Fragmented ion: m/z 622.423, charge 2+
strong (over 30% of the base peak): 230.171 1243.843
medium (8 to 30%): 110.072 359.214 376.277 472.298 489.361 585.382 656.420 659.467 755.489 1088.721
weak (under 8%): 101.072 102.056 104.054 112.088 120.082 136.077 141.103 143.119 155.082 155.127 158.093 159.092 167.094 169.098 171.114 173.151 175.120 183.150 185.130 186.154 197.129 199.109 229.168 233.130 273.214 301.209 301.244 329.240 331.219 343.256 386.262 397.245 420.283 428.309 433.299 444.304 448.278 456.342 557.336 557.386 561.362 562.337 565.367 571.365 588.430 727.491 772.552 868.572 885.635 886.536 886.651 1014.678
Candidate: [+229.1629]-ELLAVLK[+229.1629] (99%)
Modified residues: a TMT 6/10/11-plex tag on the N-terminus and a TMT 6/10/11-plex tag on K7
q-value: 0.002
Order not shown by the fragments: none
Peak annotations:
y1 376.277
y2 489.361
y3 588.430
y4 659.467
y5 772.552
y6 885.635
b1 359.214
b2 472.298
b3 585.382
b4 656.420
b5 755.489
b6 868.572
a1 331.219
a2 444.304
a3 557.386
a5 727.491
precursor 1243.843
Imm-E 102.056
tag ion 230.171

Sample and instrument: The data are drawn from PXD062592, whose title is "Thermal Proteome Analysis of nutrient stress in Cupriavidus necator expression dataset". The sample derives from Cupriavidus necator H16. Experimental condition: strain: H16; material: cells. The digestion used trypsin. The instrument was Q Exactive. The peak lists were processed by MaxQuant, which moves fragments of known charge to their 1+ m/z.